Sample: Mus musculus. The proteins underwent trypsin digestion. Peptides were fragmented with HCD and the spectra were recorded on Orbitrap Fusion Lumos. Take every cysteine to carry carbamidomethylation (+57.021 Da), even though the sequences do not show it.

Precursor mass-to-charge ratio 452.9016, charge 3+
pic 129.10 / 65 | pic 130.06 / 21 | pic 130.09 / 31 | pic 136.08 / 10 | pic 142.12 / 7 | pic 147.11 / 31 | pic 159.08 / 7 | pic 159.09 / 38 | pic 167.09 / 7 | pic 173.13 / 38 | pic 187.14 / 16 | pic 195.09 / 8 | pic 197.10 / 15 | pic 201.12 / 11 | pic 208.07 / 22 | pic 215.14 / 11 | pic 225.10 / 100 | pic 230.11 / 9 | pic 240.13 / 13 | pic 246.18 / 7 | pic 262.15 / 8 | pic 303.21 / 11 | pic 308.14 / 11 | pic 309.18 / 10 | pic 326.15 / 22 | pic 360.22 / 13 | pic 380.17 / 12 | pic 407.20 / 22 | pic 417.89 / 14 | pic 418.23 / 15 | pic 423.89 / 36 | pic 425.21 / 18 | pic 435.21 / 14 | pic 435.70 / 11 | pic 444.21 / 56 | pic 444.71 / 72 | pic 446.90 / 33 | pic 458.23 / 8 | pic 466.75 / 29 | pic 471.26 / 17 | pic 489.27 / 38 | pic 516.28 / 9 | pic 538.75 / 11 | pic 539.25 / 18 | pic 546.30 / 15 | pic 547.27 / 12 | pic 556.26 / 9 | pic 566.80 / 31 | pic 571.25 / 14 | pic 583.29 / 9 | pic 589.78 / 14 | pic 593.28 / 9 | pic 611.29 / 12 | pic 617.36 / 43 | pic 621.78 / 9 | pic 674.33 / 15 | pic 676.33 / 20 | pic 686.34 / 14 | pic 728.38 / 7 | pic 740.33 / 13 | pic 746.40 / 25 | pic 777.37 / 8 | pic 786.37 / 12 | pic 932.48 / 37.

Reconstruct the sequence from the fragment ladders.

In neutral form, the 3+ precursor at m/z 452.9016 has a mass of 1355.683 Da.

Beginning at water plus a proton (19.018), read the y ions from the C-terminus:
y1 147.11: +128.09 = K
y2 246.18: +99.07 = V
y3 360.22: +114.04 = N
y4 489.27: +129.05 = E
y5 617.36: +128.09 = K
y6 746.40: +129.04 = E
y7 932.48: +186.08 = W
Difference between MH+ and the last y ion: 424.21 = a gap that this step does not resolve

The b ladder begins at 1.007 (a proton) and is read from the N-terminus:
b2 225.10: +224.09 = a mass that would fit H + S
b3 326.15: +101.05 = T
b4 425.21: +99.06 = V
b5 611.29: +186.08 = W
b6 740.33: +129.04 = E

Sequence with mass gaps: [gap 224.09]TVWEKENVK.

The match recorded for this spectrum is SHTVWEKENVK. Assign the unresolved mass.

SH accounts for the 224.09 gap (calc. 224.091).
Its calculated mass is 1355.683 Da, and the precursor gives 1355.683.

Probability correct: 99%
Fragment matches:
129.10 → y1-H2O
130.09 → y1-NH3
147.11 → y1
159.09 → imm(W)
173.13 → int TV-CO
197.10 → a2
201.12 → int TV
225.10 → b2
246.18 → y2
308.14 → b3-H2O
309.18 → y5(2+)
326.15 → b3
360.22 → y3
407.20 → b4-H2O
423.89 → y10(3+)
425.21 → b4
446.90 → precursor-H2O(3+)
458.23 → y7-NH3(2+)
466.75 → y7(2+)
471.26 → y4-H2O
489.27 → y4
516.28 → y8(2+)
556.26 → b9(2+)
566.80 → y9(2+)
593.28 → b5-H2O
611.29 → b5
617.36 → y5
740.33 → b6
746.40 → y6
932.48 → y7